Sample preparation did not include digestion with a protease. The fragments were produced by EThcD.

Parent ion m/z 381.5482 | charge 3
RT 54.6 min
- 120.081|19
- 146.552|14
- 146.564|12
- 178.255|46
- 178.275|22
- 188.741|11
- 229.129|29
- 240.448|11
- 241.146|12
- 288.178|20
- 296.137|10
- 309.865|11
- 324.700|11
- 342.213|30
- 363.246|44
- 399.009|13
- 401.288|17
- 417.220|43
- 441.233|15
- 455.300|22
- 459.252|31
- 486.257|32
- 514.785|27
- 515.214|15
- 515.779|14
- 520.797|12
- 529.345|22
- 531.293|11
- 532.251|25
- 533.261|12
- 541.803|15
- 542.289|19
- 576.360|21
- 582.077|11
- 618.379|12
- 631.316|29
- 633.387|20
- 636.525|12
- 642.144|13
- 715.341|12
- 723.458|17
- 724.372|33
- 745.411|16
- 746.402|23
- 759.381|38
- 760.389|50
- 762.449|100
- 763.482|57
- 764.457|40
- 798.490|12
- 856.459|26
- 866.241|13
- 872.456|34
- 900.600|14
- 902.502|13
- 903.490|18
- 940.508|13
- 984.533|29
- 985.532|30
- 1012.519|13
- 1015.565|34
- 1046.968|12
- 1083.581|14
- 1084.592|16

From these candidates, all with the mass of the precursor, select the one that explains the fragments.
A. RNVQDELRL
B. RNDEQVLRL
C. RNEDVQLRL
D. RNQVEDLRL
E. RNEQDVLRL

C - RNEDVQLRL.

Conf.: 0.99
Labelled peaks: c3 417.220, c6 759.381, c7 872.456, c5 631.316, c8²⁺ 514.785, z7 856.459, c4 532.251, y4 529.345, c2 288.178, y3 401.288, b4 515.214